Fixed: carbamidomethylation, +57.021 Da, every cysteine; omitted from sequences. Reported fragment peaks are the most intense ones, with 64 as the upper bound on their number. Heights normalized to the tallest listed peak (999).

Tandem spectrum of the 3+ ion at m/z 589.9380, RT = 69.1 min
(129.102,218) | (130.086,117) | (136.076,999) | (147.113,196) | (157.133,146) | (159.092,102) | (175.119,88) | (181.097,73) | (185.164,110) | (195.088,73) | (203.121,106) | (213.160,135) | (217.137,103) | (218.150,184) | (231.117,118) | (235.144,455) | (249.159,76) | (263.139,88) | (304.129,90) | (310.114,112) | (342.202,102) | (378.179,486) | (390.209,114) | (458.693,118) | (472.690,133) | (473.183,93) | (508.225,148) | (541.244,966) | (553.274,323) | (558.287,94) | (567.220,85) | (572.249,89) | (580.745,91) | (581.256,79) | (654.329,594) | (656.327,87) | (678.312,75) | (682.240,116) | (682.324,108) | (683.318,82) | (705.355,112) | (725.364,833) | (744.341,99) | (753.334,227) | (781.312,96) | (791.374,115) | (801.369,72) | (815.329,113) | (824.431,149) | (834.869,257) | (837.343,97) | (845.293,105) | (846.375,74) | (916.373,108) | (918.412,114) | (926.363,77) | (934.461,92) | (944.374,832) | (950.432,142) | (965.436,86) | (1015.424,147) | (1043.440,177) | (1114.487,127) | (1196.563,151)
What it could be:
* VYDGHGGEEVALYCAK - 99%
Chemical formula: C77H114N20O26S | Monoisotopic mass: 1766.7934 Da | Precursor mass error: -0.7 ppm | Share of listed intensity explained: 66% | Cleavages seen: 11 of 15 | From protein: Protein phosphatase 1G (PPM1G, O15355) | Location: 58-73 | Measured neutral mass: 1766.792 Da | Order taken from the database: D3-H5, G6-E8
What each peak is:
| m/z | ion |
|---|---|
| 129.102 | y1-H2O |
| 130.086 | y1-NH3 |
| 136.076 | imm. Y |
| 147.113 | y1 |
| 195.088 | int GH |
| 218.150 | y2 |
| 235.144 | a2 |
| 263.139 | b2 |
| 310.114 | int DGH |
| 378.179 | y3 |
| 472.690 | b9^2 |
| 508.225 | int ALYC |
| 541.244 | y4 |
| 572.249 | b5 |
| 654.329 | y5 |
| 725.364 | y6 |
| 753.334 | y14^2 |
| 815.329 | b8 |
| 824.431 | y7 |
| 834.869 | y15^2 |
| 916.373 | a9 |
| 926.363 | b9-H2O |
| 944.374 | b9 |
| 1043.440 | b10 |
| 1114.487 | b11 |
| 1196.563 | y11 |

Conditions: Sample organism: Homo sapiens. Sample details: material: peripheral blood mononuclear cell nuclear extract; treatment: none (nuclear proteome); extract: nuclear extract, FASP digest; method: label-free, SAX fractionation; fraction: SAX pH 6. Precursors were fragmented using HCD.